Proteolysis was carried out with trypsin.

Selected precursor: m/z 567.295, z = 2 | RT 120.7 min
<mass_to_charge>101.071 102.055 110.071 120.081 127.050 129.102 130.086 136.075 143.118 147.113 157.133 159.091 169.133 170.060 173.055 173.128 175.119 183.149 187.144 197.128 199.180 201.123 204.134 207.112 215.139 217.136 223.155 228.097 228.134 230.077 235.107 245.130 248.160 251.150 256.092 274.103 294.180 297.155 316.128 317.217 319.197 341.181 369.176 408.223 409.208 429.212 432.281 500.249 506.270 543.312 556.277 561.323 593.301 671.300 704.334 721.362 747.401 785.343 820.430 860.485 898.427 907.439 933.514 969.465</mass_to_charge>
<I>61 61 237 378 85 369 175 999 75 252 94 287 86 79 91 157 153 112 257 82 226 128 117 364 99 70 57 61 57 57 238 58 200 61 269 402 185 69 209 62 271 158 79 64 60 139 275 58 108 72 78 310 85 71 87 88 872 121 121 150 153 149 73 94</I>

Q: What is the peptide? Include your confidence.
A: GDTLWEIATK
Match probability: 99%

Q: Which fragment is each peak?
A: 147.113: y1, 248.160: y2, 319.197: y3, 432.281: y4, 561.323: y5, 747.401: y6, 860.485: y7, 173.055: b2, 274.103: b3, 129.102: y1-18, 130.086: y1-17, 543.312: y5-18, 256.092: b3-18, 369.176: b4-18, 969.465: b9-18, 429.212: int LWE, 500.249: int WEIA, 102.055: imm E, 159.091: imm W